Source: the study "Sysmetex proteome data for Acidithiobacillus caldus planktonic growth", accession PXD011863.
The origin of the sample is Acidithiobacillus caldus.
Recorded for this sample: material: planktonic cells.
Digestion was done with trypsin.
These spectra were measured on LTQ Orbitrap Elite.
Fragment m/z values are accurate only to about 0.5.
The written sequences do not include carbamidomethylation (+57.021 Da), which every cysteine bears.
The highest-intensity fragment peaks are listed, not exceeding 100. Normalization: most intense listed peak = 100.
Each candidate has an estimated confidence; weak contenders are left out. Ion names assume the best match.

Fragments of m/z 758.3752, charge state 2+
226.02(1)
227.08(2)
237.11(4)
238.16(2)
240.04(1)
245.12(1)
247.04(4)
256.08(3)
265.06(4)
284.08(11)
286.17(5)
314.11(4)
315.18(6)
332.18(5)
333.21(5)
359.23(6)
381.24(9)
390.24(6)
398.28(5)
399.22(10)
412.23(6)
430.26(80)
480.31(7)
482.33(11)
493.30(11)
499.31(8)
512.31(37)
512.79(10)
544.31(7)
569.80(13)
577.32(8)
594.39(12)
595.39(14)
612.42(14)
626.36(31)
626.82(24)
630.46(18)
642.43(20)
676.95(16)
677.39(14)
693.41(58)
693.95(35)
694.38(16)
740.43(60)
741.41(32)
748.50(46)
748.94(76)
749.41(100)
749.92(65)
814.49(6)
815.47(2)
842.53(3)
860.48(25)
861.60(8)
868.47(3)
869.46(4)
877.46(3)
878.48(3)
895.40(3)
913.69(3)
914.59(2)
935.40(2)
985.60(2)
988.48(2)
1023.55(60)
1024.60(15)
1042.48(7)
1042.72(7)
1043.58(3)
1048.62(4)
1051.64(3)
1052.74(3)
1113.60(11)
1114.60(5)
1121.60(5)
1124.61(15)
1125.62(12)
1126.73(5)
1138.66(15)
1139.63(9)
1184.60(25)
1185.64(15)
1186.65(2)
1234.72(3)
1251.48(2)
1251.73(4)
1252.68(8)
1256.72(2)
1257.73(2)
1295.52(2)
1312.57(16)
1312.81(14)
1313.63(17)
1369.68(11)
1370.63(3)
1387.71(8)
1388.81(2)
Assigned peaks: 332.18 [y3 +QGK], 630.46 [y6 +RAA], 860.48 [y8 +TE], 1023.55 [y9 +Y], 512.31 [y9^2], 1138.66 [y10 +D], 569.80 [y10^2], 1251.73 [y11 +L], 626.36 [y11^2], 676.95 [y12^2 +T], 265.06 [b2 +YT], 493.30 [b4 +LD], 1042.48 [b8], 1113.60 [b9 +A], 1184.60 [b10 +A], 1312.57 [b11 +Q], 1369.68 [b12 +G], 314.11 [y3-18], 315.18 [y3-17], 612.42 [y6-18], 842.53 [y8-18], 1121.60 [y10-17], 1234.72 [y11-17], 247.04 [b2-18], 868.47 [b7-18], 237.11 [a2], 749.41 [precursor-18^2], 861.60 [y8 isotope], 1024.60 [y9 isotope], 1114.60 [b9 isotope], 1139.63 [y10 isotope], 1185.64 [b10 isotope], 1370.63 [b12 isotope]
Leading candidate: YTLDYTERAAQGK - 99%
Modifications: none
Elemental formula: C66H102N18O23
Theoretical neutral mass: 1514.7365 Da
Error: -0.4 ppm
Precursor neutral mass: 1514.736 Da